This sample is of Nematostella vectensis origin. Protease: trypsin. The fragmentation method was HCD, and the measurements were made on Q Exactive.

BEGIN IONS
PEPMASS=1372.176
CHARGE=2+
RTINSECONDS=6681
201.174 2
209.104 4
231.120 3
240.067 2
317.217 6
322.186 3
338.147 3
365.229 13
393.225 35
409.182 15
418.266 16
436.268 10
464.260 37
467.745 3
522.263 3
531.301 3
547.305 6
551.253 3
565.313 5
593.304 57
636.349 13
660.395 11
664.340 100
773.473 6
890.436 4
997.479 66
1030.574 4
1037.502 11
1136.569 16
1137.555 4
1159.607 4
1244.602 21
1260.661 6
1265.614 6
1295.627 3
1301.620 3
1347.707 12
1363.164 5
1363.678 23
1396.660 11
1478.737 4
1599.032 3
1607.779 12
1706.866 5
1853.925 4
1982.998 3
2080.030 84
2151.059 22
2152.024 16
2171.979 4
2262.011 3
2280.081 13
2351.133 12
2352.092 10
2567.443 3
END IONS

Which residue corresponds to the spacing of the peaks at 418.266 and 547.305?
The gap equals 129.039 and corresponds to glutamate (E), which has a residue mass of 129.043.

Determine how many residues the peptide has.
The peptide is 25 residues long.

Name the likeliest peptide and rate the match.
AAIHAEAPEFVEMSTEQEILETGIK
Conf.: 99%
Next best: none

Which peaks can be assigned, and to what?
317.217 -> y3; 418.266 -> y4; 547.305 -> y5; 660.395 -> y6; 773.473 -> y7; 1030.574 -> y9; 1159.607 -> y10; 1260.661 -> y11; 1347.707 -> y12; 1478.737 -> y13; 1607.779 -> y14; 1706.866 -> y15; 1853.925 -> y16; 1982.998 -> y17; 2080.030 -> y18; 2151.059 -> y19; 2280.081 -> y20; 2351.133 -> y21; 1244.602 -> y22(2+); 393.225 -> b4; 464.260 -> b5; 593.304 -> b6; 664.340 -> b7; 890.436 -> b9; 1037.502 -> b10; 1136.569 -> b11; 1265.614 -> b12; 1396.660 -> b13; 365.229 -> a4; 436.268 -> a5; 565.313 -> a6; 636.349 -> a7; 1363.164 -> p-H2O(2+); 1363.678 -> p-NH3(2+); 209.104 -> internal HA; 322.186 -> internal AIH; 338.147 -> internal HAE; 409.182 -> internal HAEA